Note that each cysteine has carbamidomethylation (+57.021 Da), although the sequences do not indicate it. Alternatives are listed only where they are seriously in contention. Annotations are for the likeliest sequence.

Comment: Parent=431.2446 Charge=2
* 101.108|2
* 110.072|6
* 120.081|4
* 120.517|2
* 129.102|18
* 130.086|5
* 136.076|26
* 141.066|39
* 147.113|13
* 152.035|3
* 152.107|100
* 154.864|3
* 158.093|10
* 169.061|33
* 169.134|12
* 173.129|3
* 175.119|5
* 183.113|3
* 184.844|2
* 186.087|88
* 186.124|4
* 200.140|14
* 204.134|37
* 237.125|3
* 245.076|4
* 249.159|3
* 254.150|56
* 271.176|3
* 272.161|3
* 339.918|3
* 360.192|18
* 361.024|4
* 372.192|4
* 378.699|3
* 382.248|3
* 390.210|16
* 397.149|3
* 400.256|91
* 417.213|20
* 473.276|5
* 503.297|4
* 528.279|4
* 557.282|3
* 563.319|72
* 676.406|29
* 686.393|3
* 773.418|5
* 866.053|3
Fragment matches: {"K immonium": 101.108, "y1-H2O": 129.102, "y1-NH3": 130.086, "Y immonium": 136.076, "y1": 147.113, "a2": 158.093, "b2-NH3": 169.061, "b2": 186.087, "y2-H2O": 186.124, "y2": 204.134, "internal-K[+68.0262]G": 254.150, "a3": 271.176, "internal-YK[+68.0262]": 360.192, "y3-H2O": 382.248, "y3": 400.256, "internal-YK[+68.0262]G": 417.213, "internal-IYK[+68.0262]": 473.276, "y4": 563.319, "y5": 676.406, "y6-NH3": 773.418}
Assignment: ANIYK[+68.0262]GK
Assignment confidence: near certain, 99%
Formula: C40H64N10O11
Theoretical neutral mass: 860.4756 Da
Mass error: -1.1 ppm
Matched intensity: 67%
From protein: Ribonuclease E (rne, P21513)
Residues: 39-45
Species: Escherichia coli
Measured neutral mass: 860.475 Da

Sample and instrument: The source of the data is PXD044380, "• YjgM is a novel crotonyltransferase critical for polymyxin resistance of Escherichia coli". The sample was sourced from Escherichia coli. Conditions of this sample: material: whole-cell protein; genotype: wild type; extract: crotonyl-lysine peptide enrichment. The digestion used trypsin. Instrument = Q Exactive; fragmentation = HCD.